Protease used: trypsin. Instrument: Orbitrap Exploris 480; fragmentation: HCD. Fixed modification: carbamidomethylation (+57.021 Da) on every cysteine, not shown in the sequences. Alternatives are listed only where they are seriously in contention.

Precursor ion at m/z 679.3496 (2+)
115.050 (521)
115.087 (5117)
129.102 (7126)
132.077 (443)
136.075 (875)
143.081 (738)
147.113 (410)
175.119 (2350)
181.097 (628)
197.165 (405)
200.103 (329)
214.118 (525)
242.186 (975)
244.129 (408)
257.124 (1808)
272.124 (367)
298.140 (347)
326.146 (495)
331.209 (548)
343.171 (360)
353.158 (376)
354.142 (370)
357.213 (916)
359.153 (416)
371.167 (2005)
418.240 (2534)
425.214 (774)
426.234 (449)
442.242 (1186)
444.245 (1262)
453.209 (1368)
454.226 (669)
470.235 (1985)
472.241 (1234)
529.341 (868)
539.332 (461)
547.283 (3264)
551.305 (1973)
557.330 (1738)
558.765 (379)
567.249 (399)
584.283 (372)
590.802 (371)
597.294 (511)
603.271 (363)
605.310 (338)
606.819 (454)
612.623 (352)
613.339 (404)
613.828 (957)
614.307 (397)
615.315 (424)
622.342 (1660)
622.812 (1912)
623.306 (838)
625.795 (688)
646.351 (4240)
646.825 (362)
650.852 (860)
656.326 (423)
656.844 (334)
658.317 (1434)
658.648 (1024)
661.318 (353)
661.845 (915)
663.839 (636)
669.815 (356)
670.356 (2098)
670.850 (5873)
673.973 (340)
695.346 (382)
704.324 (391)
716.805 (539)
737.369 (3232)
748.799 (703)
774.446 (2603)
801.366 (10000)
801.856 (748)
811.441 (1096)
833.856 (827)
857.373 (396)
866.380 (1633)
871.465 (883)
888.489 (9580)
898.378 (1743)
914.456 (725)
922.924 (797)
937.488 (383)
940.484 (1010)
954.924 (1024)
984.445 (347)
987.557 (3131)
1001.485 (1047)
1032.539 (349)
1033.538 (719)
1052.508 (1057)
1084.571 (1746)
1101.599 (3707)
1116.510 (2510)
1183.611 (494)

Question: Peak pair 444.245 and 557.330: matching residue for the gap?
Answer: Here the gap is 113.085, a match for leucine or isoleucine (L/I) with its residue mass of 113.084.

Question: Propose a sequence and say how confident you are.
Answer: IKDSLPTGSM[+15.9949]HR (confident, 99%)

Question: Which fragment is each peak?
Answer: 175.119 = y1, 603.271 = y5, 704.324 = y6, 801.366 = y7, 914.456 = y8, 1001.485 = y9, 1116.510 = y10, 558.765 = y10²⁺, 622.812 = y11²⁺, 242.186 = b2, 357.213 = b3, 444.245 = b4, 557.330 = b5, 737.369 = y7-CH4SO, 937.488 = y9-CH4SO, 984.445 = y9-NH3, 1052.508 = y10-CH4SO, 426.234 = b4-H2O

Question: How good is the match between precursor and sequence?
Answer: theoretical_mz=679.3483; error=+2.0 ppm.

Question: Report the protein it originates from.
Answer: DNA-binding protein (HMPREF2531_04921, A0A139KQJ4, Bacteroides intestinalis), residues 25 to 36 (shared; other genes: 1).

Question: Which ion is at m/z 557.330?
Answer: m/z 557.330 is assigned as b5, that is, the first 5 residues (IKDSL), charge 1+.